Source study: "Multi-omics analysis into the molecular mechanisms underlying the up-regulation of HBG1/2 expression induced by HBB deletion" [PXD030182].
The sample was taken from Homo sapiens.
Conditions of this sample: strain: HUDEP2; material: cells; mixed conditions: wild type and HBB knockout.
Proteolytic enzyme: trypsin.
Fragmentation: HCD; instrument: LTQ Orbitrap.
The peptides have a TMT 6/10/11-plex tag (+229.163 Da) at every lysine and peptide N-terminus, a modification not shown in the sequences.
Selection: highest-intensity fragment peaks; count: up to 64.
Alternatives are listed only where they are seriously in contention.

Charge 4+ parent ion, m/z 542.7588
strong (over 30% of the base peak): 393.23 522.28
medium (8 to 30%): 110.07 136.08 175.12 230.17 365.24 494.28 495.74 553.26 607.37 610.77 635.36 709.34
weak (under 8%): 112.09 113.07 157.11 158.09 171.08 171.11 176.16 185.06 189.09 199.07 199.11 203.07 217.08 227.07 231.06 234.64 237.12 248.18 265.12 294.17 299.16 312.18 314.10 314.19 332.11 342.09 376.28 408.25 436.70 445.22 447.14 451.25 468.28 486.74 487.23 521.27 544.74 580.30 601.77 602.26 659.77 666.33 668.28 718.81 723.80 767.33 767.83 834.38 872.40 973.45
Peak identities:
  175.12 y1 +R
  468.28 y3 +HR
  234.64 y3 2+
  299.16 y4 2+ +E
  445.22 y6 2+ +YE
  495.74 y7 2+ +T
  553.26 y8 2+ +D
  610.77 y9 2+ +D
  668.28 y10 2+ +D
  718.81 y11 2+ +T
  767.33 y12 2+ +P
  393.23 b1 +Y
  522.28 b2 +E
  635.36 b3 +L
  157.11 y1-H2O
  158.09 y1-NH3
  314.19 y2-NH3
  451.25 y3-NH3
  580.30 y4-NH3
  709.34 y5-NH3
  872.40 y6-NH3
  436.70 y6-NH3 2+
  973.45 y7-NH3
  486.74 y7-H2O 2+
  487.23 y7-NH3 2+
  544.74 y8-NH3 2+
  601.77 y9-H2O 2+
  602.26 y9-NH3 2+
  659.77 y10-NH3 2+
  365.24 a1
  494.28 a2
  607.37 a3
  171.11 int. PT-CO
  189.09 int. TD-CO
  199.07 int. TD-H2O
  199.11 int. PT
  203.07 int. DD-CO
  217.08 int. TD
  231.06 int. DD
  237.12 int. TY-CO
  265.12 int. TY
  294.17 int. HR
  314.10 int. TDD-H2O
  332.11 int. TDD
  447.14 int. TDDD
  110.07 imm H
  112.09 imm R-NH3
  136.08 imm Y
  230.17 cleaved tag
  767.83 y12 2+ iso1
Peptide candidates:
- YELPTDDDTYEEHRR [0.99]
Modified residues: only the fixed ones
Monoisotopic mass: 2167.0021 Da
Protein match: E3 ubiquitin-protein ligase RNF181 (RNF181, Q9P0P0)
Organism: Homo sapiens
Measured neutral mass: 2167.006 Da